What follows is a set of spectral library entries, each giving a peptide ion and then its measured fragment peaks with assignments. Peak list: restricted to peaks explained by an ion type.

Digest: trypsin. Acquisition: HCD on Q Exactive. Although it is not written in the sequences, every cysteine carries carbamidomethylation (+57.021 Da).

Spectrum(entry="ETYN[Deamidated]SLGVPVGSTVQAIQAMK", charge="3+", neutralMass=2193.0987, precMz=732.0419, Mz=[169.13, 173.13, 197.13, 200.10, 201.12, 213.09, 228.13, 231.10, 242.15, 254.15, 278.15, 279.10, 313.19, 341.18, 348.12, 349.19, 366.13, 373.17, 376.15, 459.24, 460.22, 477.25, 541.30, 578.21, 590.33, 656.36, 661.37, 665.36, 691.29, 748.31, 766.32, 772.40, 789.43, 847.38, 865.39, 888.49, 989.54, 1076.57, 1133.59, 1232.66, 1329.72], intensity=[1.000, 0.197, 0.480, 0.097, 0.131, 0.187, 0.116, 0.132, 0.092, 0.527, 0.241, 0.094, 0.222, 0.181, 0.119, 0.380, 0.111, 0.113, 0.126, 0.114, 0.174, 0.424, 0.111, 0.145, 0.364, 0.116, 0.650, 0.406, 0.094, 0.256, 0.138, 0.414, 0.793, 0.395, 0.321, 0.409, 0.205, 0.152, 0.722, 0.143, 0.228], assignment=["int. VP-CO", "int. SL-CO", "int. VP", "int. QA", "int. SL", "b2-H2O", "int. VQ", "b2", "int. IQ", "int. GVP", "y2", "int. YN[Deamidated]", "int. QAI", "int. PVGS", "int. YN[Deamidated]S-H2O", "y3", "int. YN[Deamidated]S", "int. N[Deamidated]SLG", "b3-H2O", "y4-H2O", "y4-NH3", "y4", "int. PVGSTV", "b5-H2O", "y5", "y13-H2O++", "y6", "y13++", "b6-H2O", "b7-H2O", "b7", "y7-NH3", "y7", "b8-H2O", "b8", "y8", "y9", "y10", "y11", "y12", "y13"])
Assignment confidence: probable, 95%